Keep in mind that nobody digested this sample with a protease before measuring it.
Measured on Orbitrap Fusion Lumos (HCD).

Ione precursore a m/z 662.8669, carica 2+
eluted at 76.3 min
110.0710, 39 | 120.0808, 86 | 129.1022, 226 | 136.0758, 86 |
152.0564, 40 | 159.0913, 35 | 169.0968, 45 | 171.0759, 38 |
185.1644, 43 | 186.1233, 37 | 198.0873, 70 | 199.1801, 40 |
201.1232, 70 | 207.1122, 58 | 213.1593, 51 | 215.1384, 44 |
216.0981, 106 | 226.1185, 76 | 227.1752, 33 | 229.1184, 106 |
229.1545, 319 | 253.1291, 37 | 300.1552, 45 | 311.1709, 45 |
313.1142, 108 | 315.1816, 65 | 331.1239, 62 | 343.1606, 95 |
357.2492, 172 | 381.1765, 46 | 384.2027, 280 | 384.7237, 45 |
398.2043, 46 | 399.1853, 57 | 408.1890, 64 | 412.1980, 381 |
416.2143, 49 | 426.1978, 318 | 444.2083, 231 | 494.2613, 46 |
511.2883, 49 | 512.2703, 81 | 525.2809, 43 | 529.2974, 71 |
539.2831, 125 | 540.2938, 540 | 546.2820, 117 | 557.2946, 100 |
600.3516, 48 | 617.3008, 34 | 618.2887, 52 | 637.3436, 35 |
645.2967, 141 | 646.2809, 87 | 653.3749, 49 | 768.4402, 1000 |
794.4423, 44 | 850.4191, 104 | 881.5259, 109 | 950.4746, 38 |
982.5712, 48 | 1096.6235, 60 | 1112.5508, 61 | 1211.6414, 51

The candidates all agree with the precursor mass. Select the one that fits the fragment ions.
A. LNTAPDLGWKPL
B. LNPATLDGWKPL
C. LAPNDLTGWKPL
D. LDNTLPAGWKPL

Chosen: D (LDNTLPAGWKPL).

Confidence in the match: 99%
Assigned peaks: 159.09 = immonium W; 169.10 = internal PA; 198.09 = internal NT-H2O; 201.12 = a2; 215.14 = internal TL; 216.10 = internal NT; 226.12 = internal PAG; 229.12 = b2; 229.15 = y2; 313.11 = internal DNT-H2O; 315.18 = internal WK; 331.12 = internal DNT; 343.16 = b3; 357.25 = y3; 384.72 = y7++; 412.20 = internal PAGW; 416.21 = a4; 426.20 = b4-H2O; 444.21 = b4; 529.30 = a5; 539.28 = b5-H2O; 540.29 = y10-NH3++; 557.29 = b5; 600.35 = y5; 637.34 = internal PAGWKP; 768.44 = y7; 881.53 = y8; 950.47 = b9-H2O; 982.57 = y9; 1096.62 = y10; 1211.64 = y11